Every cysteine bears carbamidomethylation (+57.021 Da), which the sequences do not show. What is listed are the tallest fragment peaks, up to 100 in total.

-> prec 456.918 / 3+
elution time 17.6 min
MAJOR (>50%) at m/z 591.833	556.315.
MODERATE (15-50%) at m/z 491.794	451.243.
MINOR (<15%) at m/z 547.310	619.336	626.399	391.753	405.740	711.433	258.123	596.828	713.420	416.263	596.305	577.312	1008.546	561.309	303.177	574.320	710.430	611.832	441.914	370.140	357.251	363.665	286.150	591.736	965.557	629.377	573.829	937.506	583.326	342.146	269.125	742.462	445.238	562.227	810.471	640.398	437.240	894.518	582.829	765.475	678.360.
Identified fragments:
303.177	y2+
416.263	y3+
626.399	y5+
391.753	y6++
491.794	y8++
556.315	y9++
591.833	y10++
258.123	b2+
286.150	y2-NH3+
765.475	y6-NH3+
894.518	y7-NH3+
965.557	y8-NH3+
547.310	y9-H2O++
582.829	y10-H2O++
583.326	y10-NH3++
363.665	b6-NH3++
451.243	prec-NH3+++
Plausible peptides:
1) WAEAERPILQR - high
Modifications: none
Calculated mass: 1367.7310 Da
Intensity explained: 81%
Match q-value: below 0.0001
From protein: FKBP-type peptidyl-prolyl isomerase, trigger factor family (MXAN_1178, Q1DD35)
Species: Myxococcus xanthus
Order not shown by the fragments: A4-E5, P7-I8, Q10-R11

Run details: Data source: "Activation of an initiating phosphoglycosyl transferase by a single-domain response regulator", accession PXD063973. The origin of the sample is Myxococcus xanthus DK 1622. Experimental condition: strain: DK1622 background; material: cells. Enzyme used for proteolysis: trypsin. Which instrument and fragmentation? Orbitrap Exploris 480 and HCD.